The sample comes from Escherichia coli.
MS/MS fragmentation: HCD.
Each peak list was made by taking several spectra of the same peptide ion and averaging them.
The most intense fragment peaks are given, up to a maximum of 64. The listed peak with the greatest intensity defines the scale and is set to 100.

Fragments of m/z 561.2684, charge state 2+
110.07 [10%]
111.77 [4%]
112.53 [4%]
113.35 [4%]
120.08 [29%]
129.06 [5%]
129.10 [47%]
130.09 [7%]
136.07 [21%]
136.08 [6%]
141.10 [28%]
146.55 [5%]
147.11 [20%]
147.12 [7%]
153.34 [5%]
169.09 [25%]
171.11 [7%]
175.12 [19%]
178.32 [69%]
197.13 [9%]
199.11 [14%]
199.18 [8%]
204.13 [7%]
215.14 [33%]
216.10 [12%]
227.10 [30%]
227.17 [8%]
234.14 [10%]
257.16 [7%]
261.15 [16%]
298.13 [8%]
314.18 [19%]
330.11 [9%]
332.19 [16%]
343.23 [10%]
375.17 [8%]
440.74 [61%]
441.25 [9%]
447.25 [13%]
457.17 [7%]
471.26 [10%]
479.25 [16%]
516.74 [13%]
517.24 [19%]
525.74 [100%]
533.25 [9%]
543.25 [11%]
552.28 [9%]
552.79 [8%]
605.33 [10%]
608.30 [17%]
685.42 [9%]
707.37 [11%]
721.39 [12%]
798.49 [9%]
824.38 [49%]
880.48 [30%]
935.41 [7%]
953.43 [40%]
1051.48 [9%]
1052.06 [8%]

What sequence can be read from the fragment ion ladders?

At charge 2+, a precursor m/z of 561.2684 gives a neutral mass of 1120.522 Da.

y ladder (C-terminus first), start = water + proton (19.018):
y1 147.11: +128.09 = K
y2 261.15: +114.04 = N
y3 332.19: +71.04 = A
y4 479.25: +147.06 = F
y5 608.30: +129.05 = E
y7 824.38: +216.08 = a gap consistent with C + L/I, or D + T, or E + S
y8 953.43: +129.05 = E
Delta mass, final y ion to intact peptide (MH+): 168.10 = a gap consistent with A + P

Beginning at a proton (1.007), read the b ions from the N-terminus:
b2 169.09: +168.08 = a gap consistent with A + P
b3 298.13: +129.04 = E

Combined: (168.08 Da)E(216.08 Da)EFANK. These steps give only the mass of each gap.

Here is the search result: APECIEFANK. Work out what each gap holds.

- AP: calculated 168.090, observed 168.08
- CI: calculated 216.093, observed 216.08
Whole peptide: calculated 1120.522 Da, measured 1120.522.

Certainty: 0.99
Peak labels: 525.74 = y9++; 824.38 = y7; 129.10 = y1-H2O; 953.43 = y8; 227.10 = int(PE); 120.08 = immonium F; 141.10 = a2; 169.09 = b2; 147.11 = y1; 314.18 = y3-H2O; 517.24 = y9-NH3++; 608.30 = y5; 261.15 = y2; 479.25 = y4; 332.19 = y3; 199.11 = int(PE-CO); 516.74 = y9-H2O++; 330.11 = int(PEC); 298.13 = b3; 935.41 = y8-H2O; 130.09 = y1-NH3